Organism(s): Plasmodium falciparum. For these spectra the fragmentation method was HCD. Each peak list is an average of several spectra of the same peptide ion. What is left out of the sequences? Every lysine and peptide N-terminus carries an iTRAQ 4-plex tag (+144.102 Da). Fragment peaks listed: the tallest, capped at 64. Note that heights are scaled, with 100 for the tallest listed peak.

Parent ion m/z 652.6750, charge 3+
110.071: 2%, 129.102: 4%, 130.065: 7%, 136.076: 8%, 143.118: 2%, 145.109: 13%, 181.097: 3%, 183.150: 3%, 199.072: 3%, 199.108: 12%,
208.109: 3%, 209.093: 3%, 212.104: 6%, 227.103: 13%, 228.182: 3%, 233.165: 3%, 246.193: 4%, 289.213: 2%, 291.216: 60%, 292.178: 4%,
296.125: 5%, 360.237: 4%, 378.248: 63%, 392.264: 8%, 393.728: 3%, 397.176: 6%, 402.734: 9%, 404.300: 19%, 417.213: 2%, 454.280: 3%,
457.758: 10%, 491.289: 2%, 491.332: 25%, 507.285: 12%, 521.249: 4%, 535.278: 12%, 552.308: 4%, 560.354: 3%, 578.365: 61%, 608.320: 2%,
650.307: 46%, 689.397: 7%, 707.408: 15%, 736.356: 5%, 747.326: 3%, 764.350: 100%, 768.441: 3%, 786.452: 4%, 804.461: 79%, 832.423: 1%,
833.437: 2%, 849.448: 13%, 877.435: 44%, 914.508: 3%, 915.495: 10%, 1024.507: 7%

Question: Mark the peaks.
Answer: 764.350 b5, 804.461 y6, 378.248 y2, 578.365 y4, 291.216 y1, 650.307 b4, 877.435 b6, 491.332 y3, 707.408 y5, 849.448 a6, 145.109 intact tag, 227.103 int PE, 507.285 a3, 199.108 int PE-CO, 535.278 b3, 915.495 y7-NH3, 457.758 y7-H2O^2, 402.734 y6^2, 689.397 y5-H2O, 1024.507 b7, 736.356 a5, 360.237 y2-H2O, 786.452 y6-H2O, 292.178 b1, 560.354 y4-H2O, 747.326 b5-NH3, 393.728 y6-H2O^2, 209.093 int PE-H2O, 914.508 y7-H2O

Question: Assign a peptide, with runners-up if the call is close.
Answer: FGWDNIFQPESLSK, secure, 99%

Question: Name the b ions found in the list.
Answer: b1, b3, b4, b5, b6 and b7.